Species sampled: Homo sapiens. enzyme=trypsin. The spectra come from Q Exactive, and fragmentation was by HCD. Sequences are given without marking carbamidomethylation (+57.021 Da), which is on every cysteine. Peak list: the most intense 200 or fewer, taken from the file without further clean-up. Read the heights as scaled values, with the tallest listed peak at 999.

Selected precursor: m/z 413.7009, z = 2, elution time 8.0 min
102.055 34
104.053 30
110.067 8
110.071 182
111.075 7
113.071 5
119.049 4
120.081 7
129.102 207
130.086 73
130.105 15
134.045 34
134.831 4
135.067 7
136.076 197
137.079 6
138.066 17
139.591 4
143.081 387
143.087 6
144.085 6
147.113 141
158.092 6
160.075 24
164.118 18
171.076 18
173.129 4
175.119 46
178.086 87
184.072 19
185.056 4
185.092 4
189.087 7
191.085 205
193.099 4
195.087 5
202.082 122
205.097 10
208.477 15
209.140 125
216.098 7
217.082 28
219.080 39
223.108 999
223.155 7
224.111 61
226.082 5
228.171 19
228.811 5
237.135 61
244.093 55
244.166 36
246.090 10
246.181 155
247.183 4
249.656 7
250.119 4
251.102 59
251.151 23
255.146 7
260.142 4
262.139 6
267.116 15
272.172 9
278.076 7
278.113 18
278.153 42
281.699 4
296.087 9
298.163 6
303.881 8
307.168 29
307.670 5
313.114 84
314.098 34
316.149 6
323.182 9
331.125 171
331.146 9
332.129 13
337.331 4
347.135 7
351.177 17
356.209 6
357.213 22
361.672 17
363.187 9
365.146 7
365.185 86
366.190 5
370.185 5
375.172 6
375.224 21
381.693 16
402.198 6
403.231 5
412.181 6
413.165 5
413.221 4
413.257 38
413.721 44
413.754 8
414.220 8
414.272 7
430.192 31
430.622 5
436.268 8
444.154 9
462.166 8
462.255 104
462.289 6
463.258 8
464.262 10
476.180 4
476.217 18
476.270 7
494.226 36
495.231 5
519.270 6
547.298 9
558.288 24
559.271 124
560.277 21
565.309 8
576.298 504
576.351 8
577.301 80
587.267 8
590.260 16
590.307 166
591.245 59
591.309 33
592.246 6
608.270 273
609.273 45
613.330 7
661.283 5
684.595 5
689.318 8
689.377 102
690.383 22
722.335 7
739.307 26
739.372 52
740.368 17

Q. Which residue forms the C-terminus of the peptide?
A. Lysine, written K.

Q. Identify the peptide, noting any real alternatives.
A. SYNSEVK
Confidence: high, 99%

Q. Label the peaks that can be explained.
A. [(223.108, "a2"), (576.298, "y5"), (129.102, "y1-H2O"), (136.076, "Y immonium"), (331.125, "NSE internal"), (246.181, "y2"), (147.113, "y1"), (559.271, "y5-NH3"), (202.082, "NS internal"), (462.255, "y4"), (313.114, "NSE-H2O internal"), (577.301, "y5 isotope"), (130.086, "y1-NH3"), (224.111, "a2 isotope"), (251.102, "b2"), (102.055, "E immonium"), (430.192, "NSEV internal"), (217.082, "SE internal"), (558.288, "y5-H2O"), (357.213, "y3-H2O"), (560.277, "y5-NH3 isotope"), (375.224, "y3"), (184.072, "NS-H2O internal"), (228.171, "y2-H2O"), (278.113, "YN internal"), (361.672, "y6-NH3++"), (130.105, "y1-H2O isotope"), (332.129, "NSE internal isotope"), (463.258, "y4 isotope"), (347.135, "b3-H2O"), (189.087, "SE-CO internal"), (365.146, "b3"), (722.335, "y6-NH3"), (137.079, "Y immonium isotope"), (316.149, "SEV internal"), (370.185, "y6++"), (247.183, "y2 isotope"), (250.119, "YN-CO internal")]

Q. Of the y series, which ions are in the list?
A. y1, y2, y3, y4, y5 and y6.

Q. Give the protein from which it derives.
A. CD109 antigen (CD109, Q6YHK3), residues 1394 to 1400.